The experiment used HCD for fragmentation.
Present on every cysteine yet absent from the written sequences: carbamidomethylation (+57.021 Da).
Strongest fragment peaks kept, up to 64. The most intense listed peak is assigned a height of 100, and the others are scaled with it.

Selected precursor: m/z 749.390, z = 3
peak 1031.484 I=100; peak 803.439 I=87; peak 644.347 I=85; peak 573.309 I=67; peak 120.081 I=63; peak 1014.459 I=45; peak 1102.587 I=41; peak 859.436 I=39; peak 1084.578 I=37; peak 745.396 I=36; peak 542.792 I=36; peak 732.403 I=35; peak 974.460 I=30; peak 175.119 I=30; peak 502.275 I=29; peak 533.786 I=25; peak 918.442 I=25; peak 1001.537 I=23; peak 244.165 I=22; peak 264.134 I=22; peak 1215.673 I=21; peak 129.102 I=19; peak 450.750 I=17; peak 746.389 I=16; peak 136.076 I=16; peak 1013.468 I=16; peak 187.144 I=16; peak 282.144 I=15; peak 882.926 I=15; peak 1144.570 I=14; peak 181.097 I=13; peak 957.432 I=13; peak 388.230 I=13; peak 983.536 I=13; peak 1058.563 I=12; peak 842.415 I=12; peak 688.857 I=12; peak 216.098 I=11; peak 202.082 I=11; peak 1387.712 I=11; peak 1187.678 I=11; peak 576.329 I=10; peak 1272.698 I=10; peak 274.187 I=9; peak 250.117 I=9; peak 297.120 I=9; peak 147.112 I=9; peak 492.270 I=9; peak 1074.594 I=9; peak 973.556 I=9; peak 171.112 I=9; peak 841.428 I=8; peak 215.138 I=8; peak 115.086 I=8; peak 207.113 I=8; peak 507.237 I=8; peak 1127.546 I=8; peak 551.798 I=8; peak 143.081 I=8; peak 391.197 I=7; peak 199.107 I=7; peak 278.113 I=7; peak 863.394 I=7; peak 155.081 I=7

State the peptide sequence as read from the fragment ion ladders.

Taking the precursor at m/z 749.390 with its charge of 3+, we get a neutral mass of 2245.148 Da.

y series, C-terminal residue first, counted from water plus a proton (19.018):
y1 175.119: +156.101 = R
y2 274.187: +99.068 = V
y3 388.230: +114.043 = N
y4 502.275: +114.045 = N
y5 573.309: +71.034 = A
y6 644.347: +71.038 = A
y7 745.396: +101.049 = T
y8 859.436: +114.040 = N
y9 974.460: +115.024 = D
y10 1031.484: +57.024 = G
y11 1144.570: +113.086 = L/I
Gap from the last y ion to MH+: 1101.59 = a gap of unknown composition

Start at 1.007 (a proton) and follow the b series from the N-terminus:
b? 732.403: +731.396 = a gap of unknown composition
b? 803.439: +71.036 = A
b? 1001.537: +198.098 = tentatively P + T, order unknown
b? 1102.587: +101.050 = T
b? 1215.673: +113.086 = L/I
b? 1272.698: +57.025 = G
b? 1387.712: +115.014 = D

That gives <731.396>A<198.098>TLGDNTAANNVR; these steps do not settle the rest. Mass does not tell L from I, so L stands for either.

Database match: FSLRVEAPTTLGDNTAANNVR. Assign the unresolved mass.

731.396: FSLRVE, 731.397 by calculation
198.098: PT, 198.100 by calculation
The whole peptide comes to 2245.145 Da, against 2245.148 measured.

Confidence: 99%
Peaks accounted for: 175.119 -> y1; 274.187 -> y2; 388.230 -> y3; 502.275 -> y4; 573.309 -> y5; 644.347 -> y6; 745.396 -> y7; 859.436 -> y8; 974.460 -> y9; 1031.484 -> y10; 1144.570 -> y11; 732.403 -> b6; 803.439 -> b7; 450.750 -> b8^2; 1001.537 -> b9; 1102.587 -> b10; 551.798 -> b10^2; 1215.673 -> b11; 1272.698 -> b12; 1387.712 -> b13; 841.428 -> y8-H2O; 842.415 -> y8-NH3; 957.432 -> y9-NH3; 1013.468 -> y10-H2O; 1014.459 -> y10-NH3; 507.237 -> y10-H2O^2; 1127.546 -> y11-NH3; 983.536 -> b9-H2O; 492.270 -> b9-H2O^2; 1084.578 -> b10-H2O; 542.792 -> b10-H2O^2; 207.113 -> a2; 1074.594 -> a10; 1187.678 -> a11; 115.086 -> AA-CO internal; 143.081 -> AA internal; 171.112 -> LG internal; 181.097 -> PT-H2O internal; 187.144 -> TL-CO internal; 199.107 -> PT internal; 215.138 -> TL internal; 216.098 -> NT internal; 120.081 -> immonium F